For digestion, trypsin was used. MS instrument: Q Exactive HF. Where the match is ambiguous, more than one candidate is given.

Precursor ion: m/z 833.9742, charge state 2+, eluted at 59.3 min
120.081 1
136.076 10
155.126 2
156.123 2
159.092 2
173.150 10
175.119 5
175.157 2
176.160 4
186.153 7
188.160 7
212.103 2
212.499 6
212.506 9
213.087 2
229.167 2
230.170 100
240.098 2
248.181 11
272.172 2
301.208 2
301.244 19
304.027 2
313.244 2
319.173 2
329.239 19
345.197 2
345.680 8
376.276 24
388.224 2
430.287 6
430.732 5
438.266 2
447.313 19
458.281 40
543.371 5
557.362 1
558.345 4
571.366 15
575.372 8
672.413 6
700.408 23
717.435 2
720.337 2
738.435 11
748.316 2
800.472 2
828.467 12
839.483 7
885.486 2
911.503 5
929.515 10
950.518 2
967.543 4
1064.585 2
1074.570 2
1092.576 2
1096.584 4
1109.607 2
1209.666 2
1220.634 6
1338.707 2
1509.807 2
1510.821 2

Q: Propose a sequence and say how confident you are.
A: (tmt)-VELEQTYQAK(tmt)
P(correct): 0.99
Also possible: none found

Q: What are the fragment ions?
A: 230.170 cleaved tag, 458.281 b2+, 376.276 y1+, 700.408 b4+, 447.313 y2+, 301.244 a1+, 329.239 b1+, 571.366 b3+, 828.467 b5+, 738.435 y4+, 929.515 b6+, 136.076 Imm-Y, 575.372 y3+, 839.483 y5+, 430.287 a2+, 672.413 a4+, 1220.634 b8+, 543.371 a3+, 911.503 b6-H2O+, 558.345 y3-NH3+, 1096.584 y7+, 967.543 y6+, 1209.666 y8+, 800.472 a5+, 1338.707 y9+, 1064.585 a7+, 950.518 y6-NH3+, 1074.570 b7-H2O+, 1092.576 b7+, 557.362 y3-H2O+